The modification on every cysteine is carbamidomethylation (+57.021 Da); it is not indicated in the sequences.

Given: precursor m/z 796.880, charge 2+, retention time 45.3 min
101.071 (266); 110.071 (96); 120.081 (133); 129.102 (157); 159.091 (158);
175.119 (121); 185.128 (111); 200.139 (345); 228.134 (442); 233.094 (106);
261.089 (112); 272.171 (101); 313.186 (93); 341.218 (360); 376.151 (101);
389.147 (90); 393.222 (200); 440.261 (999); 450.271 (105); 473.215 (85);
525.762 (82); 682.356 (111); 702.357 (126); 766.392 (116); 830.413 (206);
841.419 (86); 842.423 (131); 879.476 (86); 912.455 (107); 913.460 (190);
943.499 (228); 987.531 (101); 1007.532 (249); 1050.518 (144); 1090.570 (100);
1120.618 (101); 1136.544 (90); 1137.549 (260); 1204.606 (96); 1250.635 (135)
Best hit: MEQNFLQFDPAPR (99%)
Intensity explained: 39% | Precursor neutral mass: 1591.745 Da | Residues the ladder does not order: M1-E2, F8-D9, P10-A11
Fragment assignments:
101.071 (266) imm Q; 110.071 (96) unknown; 120.081 (133) imm F; 129.102 (157) unknown; 159.091 (158) unknown;
175.119 (121) y1; 185.128 (111) unknown; 200.139 (345) unknown; 228.134 (442) unknown; 233.094 (106) a2;
261.089 (112) b2; 272.171 (101) y2; 313.186 (93) unknown; 341.218 (360) unknown; 376.151 (101) unknown;
389.147 (90) b3; 393.222 (200) unknown; 440.261 (999) y4; 450.271 (105) unknown; 473.215 (85) unknown;
525.762 (82) unknown; 682.356 (111) unknown; 702.357 (126) y6; 766.392 (116) unknown; 830.413 (206) y7;
841.419 (86) unknown; 842.423 (131) unknown; 879.476 (86) unknown; 912.455 (107) unknown; 913.460 (190) unknown;
943.499 (228) y8; 987.531 (101) unknown; 1007.532 (249) unknown; 1050.518 (144) unknown; 1090.570 (100) y9;
1120.618 (101) unknown; 1136.544 (90) unknown; 1137.549 (260) unknown; 1204.606 (96) y10; 1250.635 (135) unknown

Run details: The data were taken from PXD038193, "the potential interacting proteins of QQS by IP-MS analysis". Species sampled: Arabidopsis thaliana. Recorded for this sample: material: anthers; time: flower stage 12-15; genotype: QQS overexpression (35S:QQS-GFP); extract: anti-GFP immunoprecipitation. Enzymatic digestion was performed using trypsin. Recorded with HCD fragmentation (instrument: LTQ).